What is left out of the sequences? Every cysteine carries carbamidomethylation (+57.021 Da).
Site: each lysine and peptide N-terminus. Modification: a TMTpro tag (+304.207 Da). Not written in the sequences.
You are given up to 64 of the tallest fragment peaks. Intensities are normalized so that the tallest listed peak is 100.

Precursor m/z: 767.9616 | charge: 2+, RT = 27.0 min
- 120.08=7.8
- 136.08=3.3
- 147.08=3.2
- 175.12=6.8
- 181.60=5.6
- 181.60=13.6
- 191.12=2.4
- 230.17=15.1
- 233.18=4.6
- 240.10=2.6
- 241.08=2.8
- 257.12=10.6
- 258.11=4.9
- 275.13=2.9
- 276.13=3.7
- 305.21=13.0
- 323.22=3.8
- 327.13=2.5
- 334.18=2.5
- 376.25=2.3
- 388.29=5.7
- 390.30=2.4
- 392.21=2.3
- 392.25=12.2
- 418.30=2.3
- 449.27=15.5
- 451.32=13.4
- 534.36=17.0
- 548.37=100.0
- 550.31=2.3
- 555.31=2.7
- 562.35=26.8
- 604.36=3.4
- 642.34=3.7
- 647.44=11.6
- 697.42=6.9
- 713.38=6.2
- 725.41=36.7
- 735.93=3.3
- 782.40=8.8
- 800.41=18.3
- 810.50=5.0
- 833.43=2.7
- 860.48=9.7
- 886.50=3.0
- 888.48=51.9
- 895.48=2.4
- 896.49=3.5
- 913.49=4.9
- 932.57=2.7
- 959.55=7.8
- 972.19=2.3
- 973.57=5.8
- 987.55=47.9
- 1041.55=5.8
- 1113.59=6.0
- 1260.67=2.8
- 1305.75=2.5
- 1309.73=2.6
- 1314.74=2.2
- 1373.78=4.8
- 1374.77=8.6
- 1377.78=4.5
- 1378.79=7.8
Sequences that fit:
1. SGIYYVPK (confidence 99%)
Monoisotopic mass: 1533.9052 Da; Precursor mass error: +2.2 ppm; Share of listed intensity explained: 64%; Backbone bonds with an ion: 7 of 7; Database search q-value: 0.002; Neutral mass: 1533.909 Da; Specificity: one end was not made by the enzyme; Stretches of unproven order: none
Labelled peaks: 451.32 = y1; 548.37 = y2; 647.44 = y3; 810.50 = y4; 973.57 = y5; 392.25 = b1; 449.27 = b2; 562.35 = b3; 725.41 = b4; 888.48 = b5; 987.55 = b6; 534.36 = a3; 697.42 = a4; 860.48 = a5; 959.55 = a6; 327.13 = int YY; 334.18 = int GIY; 136.08 = imm Y; 305.21 = tag ion

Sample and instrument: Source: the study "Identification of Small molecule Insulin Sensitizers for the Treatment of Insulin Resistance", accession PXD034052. Sample organism: Mus musculus. Experimental condition: multiplex: pooled TMTpro-16plex channels of mixed experimental conditions. Protein cleavage by trypsin. The fragmentation method was HCD, and the measurements were made on Orbitrap Eclipse.